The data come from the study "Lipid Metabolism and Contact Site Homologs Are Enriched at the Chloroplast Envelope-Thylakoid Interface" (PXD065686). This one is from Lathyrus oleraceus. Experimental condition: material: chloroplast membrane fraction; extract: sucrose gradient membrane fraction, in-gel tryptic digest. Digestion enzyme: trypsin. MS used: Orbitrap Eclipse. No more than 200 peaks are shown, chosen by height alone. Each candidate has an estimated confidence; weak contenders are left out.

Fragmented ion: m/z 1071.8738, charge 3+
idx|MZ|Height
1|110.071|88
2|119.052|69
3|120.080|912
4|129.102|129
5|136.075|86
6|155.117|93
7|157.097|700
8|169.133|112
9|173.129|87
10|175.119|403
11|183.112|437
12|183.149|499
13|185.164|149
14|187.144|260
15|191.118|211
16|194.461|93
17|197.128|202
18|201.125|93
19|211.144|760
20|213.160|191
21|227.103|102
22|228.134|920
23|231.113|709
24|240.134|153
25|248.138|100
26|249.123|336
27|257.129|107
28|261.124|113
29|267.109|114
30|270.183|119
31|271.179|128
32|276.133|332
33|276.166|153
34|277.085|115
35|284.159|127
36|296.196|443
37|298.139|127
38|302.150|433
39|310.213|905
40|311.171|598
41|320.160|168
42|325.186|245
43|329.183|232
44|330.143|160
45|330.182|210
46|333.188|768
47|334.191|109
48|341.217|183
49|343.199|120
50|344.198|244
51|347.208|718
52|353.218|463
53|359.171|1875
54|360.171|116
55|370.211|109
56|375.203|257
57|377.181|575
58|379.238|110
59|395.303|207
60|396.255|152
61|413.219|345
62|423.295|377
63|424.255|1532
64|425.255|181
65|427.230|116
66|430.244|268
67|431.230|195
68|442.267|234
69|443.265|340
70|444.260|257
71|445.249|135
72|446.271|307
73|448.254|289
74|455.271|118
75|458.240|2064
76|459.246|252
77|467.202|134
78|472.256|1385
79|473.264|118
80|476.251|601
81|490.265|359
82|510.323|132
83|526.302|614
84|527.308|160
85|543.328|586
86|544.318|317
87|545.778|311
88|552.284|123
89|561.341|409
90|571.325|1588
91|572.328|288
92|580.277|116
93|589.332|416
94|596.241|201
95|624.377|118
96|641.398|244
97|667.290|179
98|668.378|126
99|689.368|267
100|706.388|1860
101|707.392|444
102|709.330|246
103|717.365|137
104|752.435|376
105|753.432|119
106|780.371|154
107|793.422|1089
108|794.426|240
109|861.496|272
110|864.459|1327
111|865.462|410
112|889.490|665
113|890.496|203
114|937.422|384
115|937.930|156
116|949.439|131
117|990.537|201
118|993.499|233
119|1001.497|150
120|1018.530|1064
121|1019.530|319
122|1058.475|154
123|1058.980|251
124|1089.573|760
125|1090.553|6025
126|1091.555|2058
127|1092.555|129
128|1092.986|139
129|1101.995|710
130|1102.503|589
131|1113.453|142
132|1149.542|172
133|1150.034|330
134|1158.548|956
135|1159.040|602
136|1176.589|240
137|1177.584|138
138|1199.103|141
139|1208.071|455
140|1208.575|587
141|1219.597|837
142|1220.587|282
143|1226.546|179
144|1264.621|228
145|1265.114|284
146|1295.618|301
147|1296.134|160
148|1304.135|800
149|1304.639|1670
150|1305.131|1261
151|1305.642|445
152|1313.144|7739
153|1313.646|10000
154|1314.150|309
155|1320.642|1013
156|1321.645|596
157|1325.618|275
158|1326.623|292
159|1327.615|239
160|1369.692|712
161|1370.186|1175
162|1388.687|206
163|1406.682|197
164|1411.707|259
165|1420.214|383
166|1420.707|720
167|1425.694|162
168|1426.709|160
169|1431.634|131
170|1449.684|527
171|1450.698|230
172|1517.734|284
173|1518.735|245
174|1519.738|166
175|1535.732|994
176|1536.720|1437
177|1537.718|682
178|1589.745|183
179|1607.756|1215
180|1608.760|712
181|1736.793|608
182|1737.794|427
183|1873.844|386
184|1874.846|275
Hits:
1) VGAFTIPLVLSNQHEASETEPEASPYIGTR - 0.99
Modified residues: none | Formula: C142H221N37O48 | Calculated monoisotopic mass: 3212.5990 Da | Mass error: +0.2 ppm | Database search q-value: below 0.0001 | Protein match: Uncharacterized protein (KIW84_050406, A0A9D5AC14) | Protein positions: 275-304 | Precursor neutral mass: 3212.600 Da | Order not shown by the fragments: V1-G2, N12-Q13, P25-Y26
Assignments: 110.071 = imm(H); 120.080 = imm(F); 129.102 = a2; 136.075 = imm(Y); 157.097 = b2; 173.129 = int LS-CO; 175.119 = y1; 183.112 = int LS-H2O; 183.149 = int IP-CO; 185.164 = int LV-CO; 201.125 = int LS; 211.144 = int IP; 213.160 = int LV; 227.103 = int EP; 228.134 = b3; 231.113 = int FT-H2O; 249.123 = int FT; 261.124 = int PY; 267.109 = int HE; 276.133 = int GAF; 276.166 = y2; 298.139 = int PEA; 302.150 = int AFT-H2O; 310.213 = int PLV; 320.160 = int AFT; 330.143 = int SNQ; 333.188 = y3; 334.191 = y3 isotope; 347.208 = a4; 375.203 = b4; 377.181 = int GAFT; 423.295 = int IPLV; 431.230 = int PYIG; 446.271 = y4; 448.254 = a5; 458.240 = b5-H2O; 459.246 = b5-H2O isotope; 467.202 = int SNQH; 476.251 = b5; 545.778 = y10^2; 561.341 = a6; 571.325 = b6-H2O; 572.328 = b6-H2O isotope; 589.332 = b6; 668.378 = b7-H2O; 689.368 = y6-NH3; 706.388 = y6; 707.392 = y6 isotope; 793.422 = y7; 794.426 = y7 isotope; 864.459 = y8; 865.462 = y8 isotope; 937.422 = y17^2; 937.930 = y17^2 isotope; 993.499 = y9; 1058.475 = y19^2; 1058.980 = y19^2 isotope; 1090.553 = y10; 1091.555 = y10 isotope; 1092.555 = y10 2nd isotope; 1092.986 = y20-H2O^2; 1101.995 = y20^2; 1102.503 = y20^2 isotope; 1149.542 = y21-H2O^2; 1150.034 = y21-NH3^2; 1158.548 = y21^2; 1208.071 = y22^2; 1208.575 = y22^2 isotope; 1219.597 = y11; 1264.621 = y23^2; 1265.114 = y23^2 isotope; 1304.135 = y24-H2O^2; 1304.639 = y24-NH3^2; 1305.131 = y24-NH3^2 isotope; 1305.642 = y24-NH3^2 2nd isotope; 1313.144 = y24^2; 1313.646 = y24^2 isotope; 1314.150 = y24^2 2nd isotope; 1320.642 = y12; 1321.645 = y12 isotope; 1369.692 = y25^2; 1370.186 = y25^2 isotope; 1411.707 = y26-NH3^2; 1420.214 = y26^2; 1420.707 = y26^2 isotope; 1449.684 = y13; 1450.698 = y13 isotope; 1536.720 = y14; 1537.718 = y14 isotope; 1589.745 = y15-H2O; 1607.756 = y15; 1608.760 = y15 isotope; 1736.793 = y16; 1737.794 = y16 isotope; 1873.844 = y17; 1874.846 = y17 isotope